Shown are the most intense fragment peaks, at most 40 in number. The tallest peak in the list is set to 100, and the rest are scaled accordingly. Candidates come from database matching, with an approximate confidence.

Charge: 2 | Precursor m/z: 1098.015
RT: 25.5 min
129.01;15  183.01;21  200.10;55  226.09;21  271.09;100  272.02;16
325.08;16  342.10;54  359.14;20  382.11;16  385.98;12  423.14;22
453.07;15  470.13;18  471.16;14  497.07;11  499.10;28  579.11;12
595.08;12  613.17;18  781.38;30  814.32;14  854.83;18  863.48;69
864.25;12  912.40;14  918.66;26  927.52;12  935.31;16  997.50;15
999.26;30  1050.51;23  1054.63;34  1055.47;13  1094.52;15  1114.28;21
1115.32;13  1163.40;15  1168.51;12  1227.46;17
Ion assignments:
b2-NH3: 183.01
b2: 200.10
b3: 271.09
b4-NH3: 325.08
b4: 342.10
y3: 423.14
b5-NH3: 453.07
b5: 470.13
y5: 579.11
y7: 781.38
y15²⁺: 863.48
y8: 912.40
y16²⁺: 927.52
y9: 999.26
y10: 1114.28
y10 isotope: 1115.32
a11: 1168.51
y11: 1227.46
Ranked matches:
  AQAAQPQC[+57.0215]IIDSMTTGVM[+15.9949]TR | confident
Share of listed intensity explained: 58% | Backbone bonds with an ion: 11 of 19 | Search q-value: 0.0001 | Source protein: Smrter, isoform G (Smr, M9PGZ8)

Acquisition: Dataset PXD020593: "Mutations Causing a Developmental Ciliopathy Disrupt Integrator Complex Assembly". Organisms in this study: Drosophila melanogaster and Homo sapiens. Recorded for this sample: strain: S2. The protease used was trypsin. Instrument = Orbitrap Fusion. Fragments were measured at unit resolution, so match them within 0.5 m/z.